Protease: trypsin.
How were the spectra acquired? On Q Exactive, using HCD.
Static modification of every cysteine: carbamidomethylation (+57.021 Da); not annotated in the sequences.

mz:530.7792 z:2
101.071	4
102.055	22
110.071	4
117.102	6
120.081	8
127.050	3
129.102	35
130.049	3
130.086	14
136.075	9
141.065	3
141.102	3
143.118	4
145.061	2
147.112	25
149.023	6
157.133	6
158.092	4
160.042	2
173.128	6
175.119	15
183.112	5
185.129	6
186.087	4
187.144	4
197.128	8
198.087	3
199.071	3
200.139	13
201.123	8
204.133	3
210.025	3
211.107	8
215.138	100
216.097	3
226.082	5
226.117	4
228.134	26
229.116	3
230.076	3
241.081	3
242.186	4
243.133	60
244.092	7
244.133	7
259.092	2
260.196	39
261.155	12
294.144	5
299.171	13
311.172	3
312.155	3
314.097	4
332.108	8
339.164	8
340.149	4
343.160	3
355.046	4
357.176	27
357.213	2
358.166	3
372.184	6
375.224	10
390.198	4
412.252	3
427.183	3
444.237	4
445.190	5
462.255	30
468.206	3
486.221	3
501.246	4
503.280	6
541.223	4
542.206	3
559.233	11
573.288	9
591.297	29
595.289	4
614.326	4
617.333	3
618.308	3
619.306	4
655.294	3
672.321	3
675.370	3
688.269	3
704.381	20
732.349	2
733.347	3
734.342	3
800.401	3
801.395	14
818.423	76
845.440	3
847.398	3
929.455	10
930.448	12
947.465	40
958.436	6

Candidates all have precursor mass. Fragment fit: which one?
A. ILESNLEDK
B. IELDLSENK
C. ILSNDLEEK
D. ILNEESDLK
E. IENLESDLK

The answer is E, IENLESDLK. Matching b and y ions: 3 for A, 7 for B, 2 for C, 6 for D and 10 for E.

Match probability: 0.99
Identified fragments:
102.055	immonium E
129.102	y1-H2O
130.086	y1-NH3
147.112	y1
201.123	internal DL-CO
215.138	a2
216.097	internal EN-CO
226.082	internal EN-H2O
229.116	internal DL
242.186	y2-H2O
243.133	b2
244.092	internal EN
260.196	y2
314.097	internal ESD-H2O
332.108	internal ESD
339.164	b3-H2O
340.149	b3-NH3
357.176	b3
357.213	y3-H2O
375.224	y3
445.190	internal LESD
462.255	y4
486.221	internal ENLE
573.288	y5-H2O
591.297	y5
704.381	y6
801.395	y7-NH3
818.423	y7
929.455	y8-H2O
930.448	y8-NH3
947.465	y8
Likely also present: VQALEEANNDLENK, 3+, precursor 529.59. Ions: b2 228.134, y2 261.155, b3 299.171, y3 390.198, b4 412.252, y4 503.280, y5 618.308, y6 732.349